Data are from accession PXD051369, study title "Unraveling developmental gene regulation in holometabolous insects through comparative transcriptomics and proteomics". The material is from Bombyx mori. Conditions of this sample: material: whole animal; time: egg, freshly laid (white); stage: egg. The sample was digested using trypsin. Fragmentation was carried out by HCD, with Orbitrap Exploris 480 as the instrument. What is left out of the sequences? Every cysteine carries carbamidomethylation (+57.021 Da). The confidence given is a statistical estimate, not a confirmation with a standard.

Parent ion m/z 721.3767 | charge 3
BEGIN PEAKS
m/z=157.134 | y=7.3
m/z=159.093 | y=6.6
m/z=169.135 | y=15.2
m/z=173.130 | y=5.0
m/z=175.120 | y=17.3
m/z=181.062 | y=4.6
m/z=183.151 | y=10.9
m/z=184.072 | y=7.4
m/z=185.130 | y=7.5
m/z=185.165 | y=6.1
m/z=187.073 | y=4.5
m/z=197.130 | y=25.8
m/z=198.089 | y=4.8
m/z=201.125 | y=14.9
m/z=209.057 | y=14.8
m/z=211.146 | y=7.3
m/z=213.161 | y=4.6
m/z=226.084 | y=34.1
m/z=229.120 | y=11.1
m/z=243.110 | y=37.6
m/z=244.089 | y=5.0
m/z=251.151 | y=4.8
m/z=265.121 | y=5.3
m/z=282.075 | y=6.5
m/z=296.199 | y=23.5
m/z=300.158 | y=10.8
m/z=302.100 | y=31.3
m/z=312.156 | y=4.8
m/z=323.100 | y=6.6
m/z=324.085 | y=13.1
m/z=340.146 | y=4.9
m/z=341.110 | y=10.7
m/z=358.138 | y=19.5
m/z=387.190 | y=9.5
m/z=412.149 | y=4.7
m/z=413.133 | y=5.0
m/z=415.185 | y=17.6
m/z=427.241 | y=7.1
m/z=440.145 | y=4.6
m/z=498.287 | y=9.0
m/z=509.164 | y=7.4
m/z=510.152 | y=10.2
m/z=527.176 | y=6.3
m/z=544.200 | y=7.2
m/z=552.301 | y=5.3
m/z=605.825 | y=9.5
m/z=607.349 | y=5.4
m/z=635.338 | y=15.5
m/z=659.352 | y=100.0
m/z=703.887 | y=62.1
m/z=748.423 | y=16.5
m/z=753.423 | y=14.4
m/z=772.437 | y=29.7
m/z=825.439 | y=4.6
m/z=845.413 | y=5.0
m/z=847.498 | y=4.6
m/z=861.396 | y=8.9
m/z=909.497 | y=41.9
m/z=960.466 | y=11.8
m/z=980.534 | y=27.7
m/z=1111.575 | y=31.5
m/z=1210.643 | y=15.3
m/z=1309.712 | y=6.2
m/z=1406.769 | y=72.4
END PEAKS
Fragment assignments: 175.120: y1 | 659.352: y7 | 772.437: y8 | 909.497: y9 | 980.534: y10 | 1111.575: y11 | 1210.643: y12 | 605.825: y12^2+ | 1309.712: y13 | 1406.769: y14 | 703.887: y14^2+ | 753.423: y15^2+ | 243.110: b2 | 358.138: b3 | 544.200: b5 | 226.084: b2-NH3 | 341.110: b3-NH3 | 412.149: b4-NH3 | 527.176: b5-NH3 | 169.135: internal-VP-CO | 183.151: internal-LP-CO | 185.165: internal-IV-CO | 187.073: internal-DA | 197.130: internal-VP | 201.125: internal-DI-CO | 211.146: internal-LP | 213.161: internal-IV | 229.120: internal-DI | 251.151: internal-HL | 296.199: internal-VPV | 300.158: internal-ADI | 302.100: internal-DAD | 340.146: internal-MAH | 415.185: internal-DADI | 427.241: internal-PVVM | 635.338: internal-PVVMAH
Top candidate: NQDADIVPVVMAHLPAGTSAR, probability 0.99
Molecular formula: C92H152N28O30S | Mass error: +6.1 ppm | Bond coverage: 13 of 20 | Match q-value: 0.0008 | From protein: Egg-specific protein (693022, Q17219) | Location: 429-449 | Organism: Bombyx mori | Order taken from the database: N1-Q2, A4-D5, P15-A20